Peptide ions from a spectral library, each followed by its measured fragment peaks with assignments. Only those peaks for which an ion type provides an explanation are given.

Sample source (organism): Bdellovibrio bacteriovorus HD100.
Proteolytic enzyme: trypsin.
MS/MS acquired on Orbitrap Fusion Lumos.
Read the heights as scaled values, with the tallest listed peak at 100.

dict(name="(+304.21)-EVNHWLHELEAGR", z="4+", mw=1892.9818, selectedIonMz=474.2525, data=[
    (110.071, 100, "Imm-H"),
    (175.119, 37, "y1"),
    (232.140, 16, "y2"),
    (303.176, 70, "y3"),
    (305.215, 36, "whole tag"),
    (380.195, 14, "int(LHE)"),
    (392.716, 63, "b4^2"),
    (406.206, 29, "y7^2"),
    (414.212, 30, "y4-H2O"),
    (432.218, 80, "y4"),
    (434.257, 55, "b1"),
    (485.755, 59, "b5^2"),
    (542.297, 57, "b6^2"),
    (545.305, 53, "y5"),
    (647.365, 75, "b3"),
    (656.337, 20, "y6-H2O"),
    (674.347, 43, "y6"),
    (767.401, 15, "b4-NH3"),
    (784.428, 15, "b4"),
    (811.402, 25, "y7"),
    (924.492, 32, "y8")
])
Estimated confidence: high, 99%

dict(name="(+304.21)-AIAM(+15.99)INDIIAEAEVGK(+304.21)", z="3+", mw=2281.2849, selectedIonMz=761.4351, data=[
    (451.319, 21, "y1"),
    (489.336, 33, "b2"),
    (508.339, 100, "y2"),
    (560.373, 22, "b3"),
    (607.407, 38, "y3"),
    (707.406, 48, "b4"),
    (736.448, 26, "y4"),
    (1049.557, 41, "b7")
])
Estimated confidence: high, 99%

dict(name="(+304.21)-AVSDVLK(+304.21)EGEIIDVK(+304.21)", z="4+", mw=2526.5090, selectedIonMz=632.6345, data=[
    (201.123, 2, "int(ID-CO)"),
    (203.066, 2, "int(SD)"),
    (229.118, 4, "int(ID)"),
    (275.698, 2, "y2^2"),
    (298.103, 4, "int(EGE-H2O)"),
    (305.213, 17, "whole tag"),
    (316.113, 5, "int(EGE)"),
    (342.202, 5, "int(IID)"),
    (376.251, 15, "b1"),
    (451.319, 77, "y1"),
    (475.319, 15, "b2"),
    (544.343, 3, "b3-H2O"),
    (546.393, 10, "int(LK(+304.21))"),
    (550.387, 48, "y2"),
    (562.351, 18, "b3"),
    (619.373, 8, "int(K(+304.21)EG)"),
    (661.419, 61, "b7^2"),
    (665.414, 80, "y3"),
    (675.437, 7, "int(LK(+304.21)E)"),
    (677.377, 74, "b4"),
    (725.940, 23, "b8^2"),
    (748.411, 16, "int(K(+304.21)EGE)"),
    (754.451, 16, "b9^2"),
    (776.445, 56, "b5"),
    (778.499, 28, "y4"),
    (818.972, 100, "b10^2"),
    (875.515, 14, "b11^2"),
    (889.529, 8, "b6"),
    (989.571, 6, "b13^2"),
    (1077.649, 2, "y7"),
    (1206.693, 2, "y8")
])
Estimated confidence: high, 99%

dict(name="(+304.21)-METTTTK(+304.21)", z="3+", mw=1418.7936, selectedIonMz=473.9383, data=[
    (185.092, 14, "int(TT-H2O)"),
    (203.102, 3, "int(TT)"),
    (276.687, 4, "y2^2"),
    (305.214, 21, "whole tag"),
    (408.260, 9, "a1"),
    (419.258, 16, "y5-H2O^2"),
    (436.254, 56, "b1"),
    (451.319, 100, "y1"),
    (537.303, 11, "a2"),
    (552.367, 60, "y2"),
    (565.297, 68, "b2"),
    (638.349, 7, "a3"),
    (648.334, 26, "b3-H2O"),
    (653.414, 20, "y3"),
    (666.344, 32, "b3"),
    (739.394, 5, "a4"),
    (749.381, 19, "b4-H2O"),
    (754.463, 3, "y4"),
    (767.392, 9, "b4"),
    (850.432, 6, "b5-H2O")
])
Estimated confidence: high, 99%